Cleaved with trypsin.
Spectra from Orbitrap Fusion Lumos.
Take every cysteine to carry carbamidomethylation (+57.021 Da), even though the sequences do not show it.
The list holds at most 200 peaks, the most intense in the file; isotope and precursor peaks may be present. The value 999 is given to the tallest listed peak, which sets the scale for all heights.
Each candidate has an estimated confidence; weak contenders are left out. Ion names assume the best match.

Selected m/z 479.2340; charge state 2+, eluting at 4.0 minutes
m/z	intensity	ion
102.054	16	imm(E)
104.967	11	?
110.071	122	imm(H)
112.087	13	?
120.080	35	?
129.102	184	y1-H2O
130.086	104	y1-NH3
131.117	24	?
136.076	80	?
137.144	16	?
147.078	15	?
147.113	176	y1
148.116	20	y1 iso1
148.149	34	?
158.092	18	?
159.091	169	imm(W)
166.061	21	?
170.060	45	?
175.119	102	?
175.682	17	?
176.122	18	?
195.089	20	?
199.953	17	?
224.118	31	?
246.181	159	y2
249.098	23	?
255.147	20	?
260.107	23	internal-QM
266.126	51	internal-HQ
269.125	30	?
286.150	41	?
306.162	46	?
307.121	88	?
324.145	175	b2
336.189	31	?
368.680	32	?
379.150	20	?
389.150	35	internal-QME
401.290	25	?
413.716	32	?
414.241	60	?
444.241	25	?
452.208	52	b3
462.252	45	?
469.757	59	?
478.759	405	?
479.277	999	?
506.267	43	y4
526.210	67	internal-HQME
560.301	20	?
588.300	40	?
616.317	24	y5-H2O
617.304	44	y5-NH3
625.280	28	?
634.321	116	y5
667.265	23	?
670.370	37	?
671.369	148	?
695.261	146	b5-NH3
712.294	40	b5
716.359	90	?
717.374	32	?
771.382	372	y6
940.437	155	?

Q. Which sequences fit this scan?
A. WHQMEVK
Confidence in the match: firm